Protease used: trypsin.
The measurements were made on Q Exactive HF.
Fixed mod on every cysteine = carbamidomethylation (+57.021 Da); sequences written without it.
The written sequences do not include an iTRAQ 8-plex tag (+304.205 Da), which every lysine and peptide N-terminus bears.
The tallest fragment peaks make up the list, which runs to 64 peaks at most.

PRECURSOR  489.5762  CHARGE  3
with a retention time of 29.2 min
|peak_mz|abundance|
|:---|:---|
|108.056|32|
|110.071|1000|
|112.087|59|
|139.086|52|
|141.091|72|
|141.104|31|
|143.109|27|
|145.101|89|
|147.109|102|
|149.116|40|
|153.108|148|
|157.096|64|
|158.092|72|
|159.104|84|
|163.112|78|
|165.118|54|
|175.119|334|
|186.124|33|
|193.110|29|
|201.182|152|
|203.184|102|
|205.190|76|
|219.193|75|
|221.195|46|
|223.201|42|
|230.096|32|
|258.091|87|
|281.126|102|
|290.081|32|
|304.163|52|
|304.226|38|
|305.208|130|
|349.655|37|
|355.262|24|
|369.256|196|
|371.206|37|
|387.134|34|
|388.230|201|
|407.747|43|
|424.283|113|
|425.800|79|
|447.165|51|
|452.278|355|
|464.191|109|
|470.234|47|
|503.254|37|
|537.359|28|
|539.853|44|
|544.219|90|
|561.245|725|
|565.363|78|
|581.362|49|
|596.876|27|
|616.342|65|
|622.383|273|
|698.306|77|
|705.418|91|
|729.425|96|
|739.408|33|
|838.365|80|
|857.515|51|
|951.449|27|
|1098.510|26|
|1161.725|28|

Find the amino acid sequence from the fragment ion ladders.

Precursor (3+) at m/z 489.5762: neutral mass 1465.707 Da.

y-ion series, C-terminus onward, starting at 19.018 (water plus a proton):
y1 175.119: +156.101 = R
y2 304.163: +129.044 = E
y3 464.191: +160.028 = C(+57.02)
y4 561.245: +97.054 = P
y5 698.306: +137.061 = H
Delta (MH+ - last y): 768.41 = an open gap

Start at 1.007 (a proton) and follow the b series from the N-terminus:
b1 452.278: +451.271 = F with the terminal +304.21
b2 565.363: +113.085 = L/I
b3 622.383: +57.020 = G

b 622.383 plus y 698.306 differs from the neutral mass plus two protons by 147.03 = M(+15.99)

The matched sequence, FLGM[Oxidation]HPCER, has a theoretical mass of 1465.711 Da. The masses do not tell L from I, so that choice is not read from the ladders.

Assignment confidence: 99%
Peaks accounted for: {"110.071": "Imm-H", "112.087": "Imm-R-NH3", "158.092": "y1-NH3+", "175.119": "y1+", "230.096": "internal PC-CO", "258.091": "internal PC", "281.126": "y4++", "290.081": "internal CE", "304.163": "y2+", "349.655": "y5++", "387.134": "internal PCE", "424.283": "a1+", "447.165": "y3-NH3+", "452.278": "b1+", "464.191": "y3+", "544.219": "y4-NH3+", "561.245": "y4+", "565.363": "b2+", "622.383": "b3+", "698.306": "y5+", "838.365": "y7-CH4SO+", "951.449": "y8-CH4SO+"}